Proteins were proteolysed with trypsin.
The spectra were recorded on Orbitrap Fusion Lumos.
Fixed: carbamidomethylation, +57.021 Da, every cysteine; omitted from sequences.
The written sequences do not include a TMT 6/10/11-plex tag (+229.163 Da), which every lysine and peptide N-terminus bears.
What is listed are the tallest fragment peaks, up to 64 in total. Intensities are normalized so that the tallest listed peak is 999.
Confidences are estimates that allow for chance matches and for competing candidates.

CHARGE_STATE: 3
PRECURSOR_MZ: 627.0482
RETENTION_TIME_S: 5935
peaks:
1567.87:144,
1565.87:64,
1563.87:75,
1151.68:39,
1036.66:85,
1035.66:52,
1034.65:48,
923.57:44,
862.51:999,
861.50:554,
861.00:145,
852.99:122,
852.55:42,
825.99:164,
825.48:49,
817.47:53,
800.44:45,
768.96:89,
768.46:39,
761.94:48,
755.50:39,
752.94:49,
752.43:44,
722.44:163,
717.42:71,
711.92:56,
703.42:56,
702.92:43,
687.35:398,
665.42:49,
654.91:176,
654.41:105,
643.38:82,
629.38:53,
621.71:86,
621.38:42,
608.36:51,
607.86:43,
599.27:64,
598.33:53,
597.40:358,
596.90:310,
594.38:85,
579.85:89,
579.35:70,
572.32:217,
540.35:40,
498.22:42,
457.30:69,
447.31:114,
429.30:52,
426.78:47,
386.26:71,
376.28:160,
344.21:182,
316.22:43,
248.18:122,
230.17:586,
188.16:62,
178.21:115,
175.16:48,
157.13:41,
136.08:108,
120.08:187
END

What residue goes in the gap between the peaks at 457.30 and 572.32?
The gap equals 115.02 and corresponds to aspartate (D), which has a residue mass of 115.03.

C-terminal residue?
K, lysine.

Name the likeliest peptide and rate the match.
  NIDDLKGAFAK 99%

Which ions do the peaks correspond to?
immonium F 120.08
cleaved tag 230.17
a1 316.22
b1 344.21
y1 376.28
a2 429.30
y2 447.31
b2 457.30
y6++ 540.35
b3 572.32
b6++ 579.35
b6++ isotope 579.85
y3 594.38
y7++ 596.90
y7++ isotope 597.40
b7++ 607.86
b7++ isotope 608.36
precursor-NH3+++ 621.38
precursor-NH3+++ isotope 621.71
b8++ 643.38
y8++ 654.41
y4 665.42
b4 687.35
y9-H2O++ 702.92
y9-NH3++ 703.42
y9++ 711.92
y5 722.44
b10++ 752.43
b10++ isotope 752.94
y10++ 768.46
b5 800.44

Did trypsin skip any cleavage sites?
n = 1; after K6.

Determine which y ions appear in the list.
y1, y2, y3, y4, y5, y6, y7, y8, y9 and y10.